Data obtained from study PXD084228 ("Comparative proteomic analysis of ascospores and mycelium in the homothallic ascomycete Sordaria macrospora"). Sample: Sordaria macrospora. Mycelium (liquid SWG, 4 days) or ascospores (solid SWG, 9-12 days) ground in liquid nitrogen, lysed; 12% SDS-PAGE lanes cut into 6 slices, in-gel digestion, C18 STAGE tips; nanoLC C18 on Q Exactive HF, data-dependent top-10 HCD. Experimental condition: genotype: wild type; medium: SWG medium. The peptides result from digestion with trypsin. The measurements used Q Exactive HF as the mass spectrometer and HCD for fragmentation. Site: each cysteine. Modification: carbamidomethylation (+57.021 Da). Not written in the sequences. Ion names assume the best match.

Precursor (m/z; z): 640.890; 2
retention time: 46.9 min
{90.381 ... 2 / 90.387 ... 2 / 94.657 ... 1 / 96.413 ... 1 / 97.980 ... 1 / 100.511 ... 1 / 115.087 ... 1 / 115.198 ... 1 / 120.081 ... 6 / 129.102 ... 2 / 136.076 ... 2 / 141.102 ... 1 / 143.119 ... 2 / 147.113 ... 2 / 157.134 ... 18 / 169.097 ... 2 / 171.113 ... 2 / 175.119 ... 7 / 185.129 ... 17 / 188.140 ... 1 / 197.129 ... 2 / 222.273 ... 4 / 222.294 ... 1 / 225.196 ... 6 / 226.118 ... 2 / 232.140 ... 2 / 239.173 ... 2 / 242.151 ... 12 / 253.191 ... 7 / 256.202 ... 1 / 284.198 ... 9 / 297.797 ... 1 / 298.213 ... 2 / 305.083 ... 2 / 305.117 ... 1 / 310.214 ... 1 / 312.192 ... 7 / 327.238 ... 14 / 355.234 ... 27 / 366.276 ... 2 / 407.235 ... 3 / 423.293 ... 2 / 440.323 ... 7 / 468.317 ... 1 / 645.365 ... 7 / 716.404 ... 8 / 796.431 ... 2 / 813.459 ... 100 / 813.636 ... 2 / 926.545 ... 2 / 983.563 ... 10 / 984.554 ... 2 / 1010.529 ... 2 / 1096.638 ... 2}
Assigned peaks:
m/z 175.12: y(1)
m/z 645.37: y(6)
m/z 716.40: y(7)
m/z 813.46: y(8)
m/z 407.24: y(8)^2+
m/z 926.55: y(9)
m/z 983.56: y(10)
m/z 1096.64: y(11)
m/z 185.13: b(2)
m/z 298.21: b(3)
m/z 355.23: b(4)
m/z 468.32: b(5)
m/z 796.43: y(8)-17
m/z 157.13: a(2)
m/z 327.24: a(4)
m/z 440.32: a(5)
m/z 141.10: int PA-28
m/z 143.12: int LG-28
m/z 169.10: int PA
m/z 171.11: int LG
m/z 226.12: int PAG
m/z 284.20: int ILG
Putative peptide: AILGLPAGSVQVR
How sure: almost certain, 99%
Mods: none
Chemical formula: C57H101N17O16
Intensity explained: 74%
Cleavages seen: 7 of 12
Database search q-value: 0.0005
Protein: Uncharacterized protein (SMACR_08187, A0A8S8ZLK3)
Observed mass: 1279.765 Da
Order not fixed by the main ion series: A1-I2, G8-V12